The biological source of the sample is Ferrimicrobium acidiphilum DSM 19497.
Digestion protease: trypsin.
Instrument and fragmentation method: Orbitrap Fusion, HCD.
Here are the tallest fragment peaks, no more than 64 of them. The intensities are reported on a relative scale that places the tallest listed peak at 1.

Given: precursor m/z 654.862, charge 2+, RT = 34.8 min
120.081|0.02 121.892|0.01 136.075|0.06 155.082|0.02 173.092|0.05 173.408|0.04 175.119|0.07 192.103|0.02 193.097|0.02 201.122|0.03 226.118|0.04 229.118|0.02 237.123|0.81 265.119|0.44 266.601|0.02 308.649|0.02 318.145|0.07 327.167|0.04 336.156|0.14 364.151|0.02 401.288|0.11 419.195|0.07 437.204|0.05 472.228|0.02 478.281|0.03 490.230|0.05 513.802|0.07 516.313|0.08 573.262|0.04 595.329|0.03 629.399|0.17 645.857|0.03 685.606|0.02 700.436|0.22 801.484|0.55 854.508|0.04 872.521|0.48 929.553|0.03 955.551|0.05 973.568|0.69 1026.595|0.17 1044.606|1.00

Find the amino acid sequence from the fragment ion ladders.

Taking the precursor at m/z 654.862 with its charge of 2+, we get a neutral mass of 1307.709 Da.

y ions read from the C-terminal end; the starting point is water plus a proton (19.018):
y1 175.119: +156.101 = R
y3 401.288: +226.169 = maybe L/I + L/I
y4 516.313: +115.025 = D
y5 629.399: +113.086 = L/I
y6 700.436: +71.037 = A
y7 801.484: +101.048 = T
y8 872.521: +71.037 = A
y9 973.568: +101.047 = T
y10 1044.606: +71.038 = A
Gap between the last y ion and the whole peptide (MH+): 264.11 = a gap (could be T + Y, in either order)

Reading the b ions from the N-terminus, with a proton (1.007) as the start:
b2 265.119: +264.112 = a gap (could be T + Y, in either order)
b3 336.156: +71.037 = A
b4 437.204: +101.048 = T

These singly charged ions give only part of the sequence: (264.112 Da)ATATALD(226.169 Da)R. Any L could be I.

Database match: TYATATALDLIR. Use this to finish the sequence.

264.112: TY, 264.111 by calculation
226.169: LI, 226.168 by calculation
Total: 1307.709 Da calculated, 1307.709 Da from the precursor.

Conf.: 99%
Matched peaks: 136.075 imm(Y) | 155.082 int(AT-18) | 173.092 int(AT) | 175.119 y1 | 201.122 int(LD-28) | 229.118 int(LD) | 237.123 a2 | 265.119 b2 | 318.145 b3-18 | 336.156 b3 | 401.288 y3 | 419.195 b4-18 | 437.204 b4 | 478.281 y9-18(2+) | 490.230 b5-18 | 513.802 y10-18(2+) | 516.313 y4 | 595.329 y11-18(2+) | 629.399 y5 | 645.857 parent-18(2+) | 700.436 y6 | 801.484 y7 | 854.508 y8-18 | 872.521 y8 | 955.551 y9-18 | 973.568 y9 | 1026.595 y10-18 | 1044.606 y10